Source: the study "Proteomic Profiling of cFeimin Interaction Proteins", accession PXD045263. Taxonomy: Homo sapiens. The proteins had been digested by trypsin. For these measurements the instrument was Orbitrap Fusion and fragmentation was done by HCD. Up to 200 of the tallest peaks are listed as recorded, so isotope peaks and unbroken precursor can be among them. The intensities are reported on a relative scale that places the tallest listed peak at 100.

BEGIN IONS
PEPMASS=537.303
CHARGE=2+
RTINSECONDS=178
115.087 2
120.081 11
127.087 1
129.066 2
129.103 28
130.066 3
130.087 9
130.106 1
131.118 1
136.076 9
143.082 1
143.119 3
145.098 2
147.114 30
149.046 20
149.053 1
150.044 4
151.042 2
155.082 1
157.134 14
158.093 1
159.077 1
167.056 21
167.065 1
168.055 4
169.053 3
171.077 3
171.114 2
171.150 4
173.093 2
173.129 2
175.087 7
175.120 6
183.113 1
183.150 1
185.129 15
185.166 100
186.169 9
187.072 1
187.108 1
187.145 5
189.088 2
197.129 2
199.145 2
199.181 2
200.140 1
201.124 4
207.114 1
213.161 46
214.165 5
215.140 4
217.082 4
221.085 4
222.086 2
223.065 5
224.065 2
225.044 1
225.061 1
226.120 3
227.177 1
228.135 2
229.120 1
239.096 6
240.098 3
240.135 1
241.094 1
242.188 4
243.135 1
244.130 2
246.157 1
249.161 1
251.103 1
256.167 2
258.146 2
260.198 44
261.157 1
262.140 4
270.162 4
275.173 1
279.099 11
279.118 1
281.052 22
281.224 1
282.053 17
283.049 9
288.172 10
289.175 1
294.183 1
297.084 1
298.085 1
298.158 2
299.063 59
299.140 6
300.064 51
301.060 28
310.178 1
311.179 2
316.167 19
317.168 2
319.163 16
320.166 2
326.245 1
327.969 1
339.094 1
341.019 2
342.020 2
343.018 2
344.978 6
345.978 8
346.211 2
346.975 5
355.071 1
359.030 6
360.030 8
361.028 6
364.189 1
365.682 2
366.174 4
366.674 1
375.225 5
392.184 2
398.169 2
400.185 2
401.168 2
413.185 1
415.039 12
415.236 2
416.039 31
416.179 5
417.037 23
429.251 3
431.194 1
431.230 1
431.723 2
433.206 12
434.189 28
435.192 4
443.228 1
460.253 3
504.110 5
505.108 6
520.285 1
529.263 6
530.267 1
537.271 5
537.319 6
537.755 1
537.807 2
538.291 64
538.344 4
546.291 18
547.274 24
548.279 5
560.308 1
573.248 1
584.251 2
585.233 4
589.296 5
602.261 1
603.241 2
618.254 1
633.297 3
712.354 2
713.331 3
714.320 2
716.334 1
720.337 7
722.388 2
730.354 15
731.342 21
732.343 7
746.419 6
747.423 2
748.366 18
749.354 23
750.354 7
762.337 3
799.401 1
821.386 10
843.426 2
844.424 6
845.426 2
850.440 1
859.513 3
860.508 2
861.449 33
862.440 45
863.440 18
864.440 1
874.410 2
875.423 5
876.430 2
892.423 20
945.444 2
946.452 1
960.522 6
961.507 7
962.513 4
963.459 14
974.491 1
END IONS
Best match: LVIW(+15.99)INGDK 0.90
Calculated monoisotopic mass: 1072.5917 Da; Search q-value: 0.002; Protein: Maltose/maltodextrin-binding periplasmic protein (malE, P0AEX9); Position in protein: 33-41; Residues the ladder does not order: none
Peak labels: 129.103 = y1-H2O | 130.087 = y1-NH3 | 130.106 = y1-H2O M+1 | 147.114 = y1 | 185.166 = a2 | 186.169 = a2 M+1 | 213.161 = b2 | 214.165 = b2 M+1 | 244.130 = y2-H2O | 262.140 = y2 | 319.163 = y3 | 320.166 = y3 M+1 | 326.245 = b3 | 365.682 = y6-H2O^2+ | 366.174 = y6-NH3^2+ | 366.674 = y6-NH3^2+ M+1 | 400.185 = internal INGD | 415.236 = internal VIW(+15.99) | 416.179 = y4-NH3 | 429.251 = internal IW(+15.99)I | 431.230 = y7^2+ | 433.206 = y4 | 529.263 = y5-NH3 | 530.267 = y5-NH3 M+1 | 546.291 = y5 | 730.354 = y6-H2O | 731.342 = y6-NH3 | 732.343 = y6-NH3 M+1 | 748.366 = y6 | 844.424 = y7-NH3 | 845.426 = y7-NH3 M+1 | 861.449 = y7 | 960.522 = y8